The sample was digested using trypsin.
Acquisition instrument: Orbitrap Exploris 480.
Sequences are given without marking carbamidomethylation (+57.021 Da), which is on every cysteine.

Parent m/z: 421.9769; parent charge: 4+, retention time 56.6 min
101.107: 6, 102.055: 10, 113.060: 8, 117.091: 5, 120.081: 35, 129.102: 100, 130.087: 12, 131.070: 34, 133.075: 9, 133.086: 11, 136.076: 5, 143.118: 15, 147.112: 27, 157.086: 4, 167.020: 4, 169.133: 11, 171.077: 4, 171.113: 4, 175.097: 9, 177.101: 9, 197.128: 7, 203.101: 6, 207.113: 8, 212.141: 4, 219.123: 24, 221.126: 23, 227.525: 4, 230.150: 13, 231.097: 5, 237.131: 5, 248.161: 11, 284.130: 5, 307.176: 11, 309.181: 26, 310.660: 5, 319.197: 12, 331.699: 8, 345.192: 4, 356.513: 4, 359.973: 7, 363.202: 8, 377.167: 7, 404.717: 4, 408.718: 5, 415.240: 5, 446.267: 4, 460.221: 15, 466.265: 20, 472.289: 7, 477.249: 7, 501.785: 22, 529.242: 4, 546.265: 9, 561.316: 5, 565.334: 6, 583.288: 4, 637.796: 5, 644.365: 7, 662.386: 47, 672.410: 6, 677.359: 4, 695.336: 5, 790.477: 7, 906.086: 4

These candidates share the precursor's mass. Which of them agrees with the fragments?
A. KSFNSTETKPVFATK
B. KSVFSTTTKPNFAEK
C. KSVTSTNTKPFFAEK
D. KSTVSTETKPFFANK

The answer is A, KSFNSTETKPVFATK.

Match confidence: secure
Fragment matches:
y1 147.112
y2 248.161
y3 319.197
y4 466.265
y5 565.334
y6 662.386
y6^2 331.699
y7 790.477
y8^2 446.267
y10^2 561.316
b3 363.202
b4 477.249
y1-18 129.102
y1-17 130.087
y2-18 230.150
y9-18^2 501.785
b3-18 345.192
b4-17 460.221
b5-18 546.265
a1 101.107
internal KPVF 472.289
E immonium 102.055
F immonium 120.081